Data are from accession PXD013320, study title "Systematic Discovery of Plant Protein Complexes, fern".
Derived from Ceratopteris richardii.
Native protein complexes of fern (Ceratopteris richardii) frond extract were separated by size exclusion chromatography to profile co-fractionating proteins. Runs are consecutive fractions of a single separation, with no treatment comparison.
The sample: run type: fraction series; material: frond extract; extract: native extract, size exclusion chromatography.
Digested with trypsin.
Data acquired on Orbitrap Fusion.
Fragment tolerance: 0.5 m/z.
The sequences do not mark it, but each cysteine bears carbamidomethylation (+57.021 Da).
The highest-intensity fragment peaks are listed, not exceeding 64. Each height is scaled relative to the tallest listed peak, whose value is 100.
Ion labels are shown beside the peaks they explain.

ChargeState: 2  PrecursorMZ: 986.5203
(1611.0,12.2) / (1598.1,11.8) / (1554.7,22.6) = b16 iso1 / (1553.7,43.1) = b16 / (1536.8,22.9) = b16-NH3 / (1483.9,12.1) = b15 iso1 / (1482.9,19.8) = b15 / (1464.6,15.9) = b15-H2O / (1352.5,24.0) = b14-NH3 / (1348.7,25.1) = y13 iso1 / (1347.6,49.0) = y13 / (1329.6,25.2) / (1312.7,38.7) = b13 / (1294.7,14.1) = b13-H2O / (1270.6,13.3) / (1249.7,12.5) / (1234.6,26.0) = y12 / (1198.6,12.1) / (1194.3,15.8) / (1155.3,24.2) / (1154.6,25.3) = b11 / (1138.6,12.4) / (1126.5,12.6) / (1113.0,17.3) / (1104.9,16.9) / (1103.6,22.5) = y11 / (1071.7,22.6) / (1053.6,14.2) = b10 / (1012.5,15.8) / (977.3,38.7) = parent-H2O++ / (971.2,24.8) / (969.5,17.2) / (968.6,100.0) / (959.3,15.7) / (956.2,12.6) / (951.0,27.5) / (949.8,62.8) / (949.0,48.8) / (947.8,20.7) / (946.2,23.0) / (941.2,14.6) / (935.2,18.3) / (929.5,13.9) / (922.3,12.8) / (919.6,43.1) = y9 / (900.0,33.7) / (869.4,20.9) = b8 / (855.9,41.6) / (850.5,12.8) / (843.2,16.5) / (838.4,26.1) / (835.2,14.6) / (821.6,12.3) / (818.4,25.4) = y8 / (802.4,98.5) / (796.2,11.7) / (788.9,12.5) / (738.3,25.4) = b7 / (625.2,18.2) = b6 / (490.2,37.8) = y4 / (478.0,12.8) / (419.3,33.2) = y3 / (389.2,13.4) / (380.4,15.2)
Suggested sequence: DPNANIIMLATGTGIAPFR, 99%
PTMs: none
Molecular formula: C87H142N24O26S
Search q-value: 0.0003
Protein: Ferredoxin--NADP reductase, chloroplastic (KP509_04G111900, A0A8T2V472)
Protein positions: 224-242
Protein's organism: Ceratopteris richardii
Observed mass: 1971.026 Da
Order taken from the database: D1-I6, L9-A10, G12-T13, G14-I15, P17-R19